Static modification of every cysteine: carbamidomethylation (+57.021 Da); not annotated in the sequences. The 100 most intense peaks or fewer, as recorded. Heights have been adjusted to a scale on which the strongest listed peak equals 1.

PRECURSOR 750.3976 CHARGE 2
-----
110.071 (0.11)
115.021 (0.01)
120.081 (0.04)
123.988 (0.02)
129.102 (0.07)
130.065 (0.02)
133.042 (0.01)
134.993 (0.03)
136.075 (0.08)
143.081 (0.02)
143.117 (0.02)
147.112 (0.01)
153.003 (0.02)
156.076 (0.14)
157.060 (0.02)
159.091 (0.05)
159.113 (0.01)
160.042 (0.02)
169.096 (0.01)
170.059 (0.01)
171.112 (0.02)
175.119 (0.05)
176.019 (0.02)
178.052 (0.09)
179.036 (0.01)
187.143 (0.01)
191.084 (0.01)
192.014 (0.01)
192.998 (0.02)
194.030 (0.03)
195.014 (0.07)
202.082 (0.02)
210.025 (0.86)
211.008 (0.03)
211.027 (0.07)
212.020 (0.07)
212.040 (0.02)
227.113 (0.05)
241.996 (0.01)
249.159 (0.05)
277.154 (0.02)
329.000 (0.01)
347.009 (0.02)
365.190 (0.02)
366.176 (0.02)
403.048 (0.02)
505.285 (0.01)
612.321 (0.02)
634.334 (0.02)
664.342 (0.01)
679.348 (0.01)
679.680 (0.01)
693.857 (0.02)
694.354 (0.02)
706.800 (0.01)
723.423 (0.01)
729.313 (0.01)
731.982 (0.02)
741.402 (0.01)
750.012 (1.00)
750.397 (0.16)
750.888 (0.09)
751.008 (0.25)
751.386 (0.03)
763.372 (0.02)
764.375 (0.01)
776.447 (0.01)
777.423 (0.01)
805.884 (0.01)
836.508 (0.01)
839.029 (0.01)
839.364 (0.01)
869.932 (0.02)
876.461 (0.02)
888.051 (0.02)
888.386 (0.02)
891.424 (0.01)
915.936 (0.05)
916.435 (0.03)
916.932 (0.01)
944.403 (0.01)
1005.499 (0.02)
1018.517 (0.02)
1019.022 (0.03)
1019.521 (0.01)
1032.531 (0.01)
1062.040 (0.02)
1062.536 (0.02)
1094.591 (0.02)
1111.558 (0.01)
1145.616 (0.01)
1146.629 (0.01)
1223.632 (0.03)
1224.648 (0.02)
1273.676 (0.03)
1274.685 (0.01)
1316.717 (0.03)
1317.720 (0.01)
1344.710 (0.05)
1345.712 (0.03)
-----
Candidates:
- LYEEEIRVLQAH (0.99)
Molecular formula: C67H106N18O21
Theoretical neutral mass: 1498.7780 Da
Mass error: +1.8 ppm
Backbone bonds with an ion: 9 of 11
Source protein: Keratin, type II cuticular Hb5 (KRT85, P78386)
Observed mass: 1498.781 Da
Order not shown by the fragments: R7-V8
Assignments:
y1+ 156.076
y2+ 227.113
y6+ 723.423
y7+ 836.508
y9+ 1094.591
y10+ 1223.632
y10++ 612.321
y11++ 693.857
b2+ 277.154
b8+ 1032.531
b9+ 1145.616
b10+ 1273.676
b11+ 1344.710
b11-NH3++ 664.342
a2+ 249.159
a11+ 1316.717
p++ 750.397
imm H 110.071
imm Y 136.075
y11++ iso1 694.354
b9+ iso1 1146.629
b10+ iso1 1274.685
a11+ iso1 1317.720
b11+ iso1 1345.712

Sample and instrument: Species listed for the study: Homo sapiens and Mus musculus. The digest was prepared with trypsin. The mass spectrometer was Q Exactive.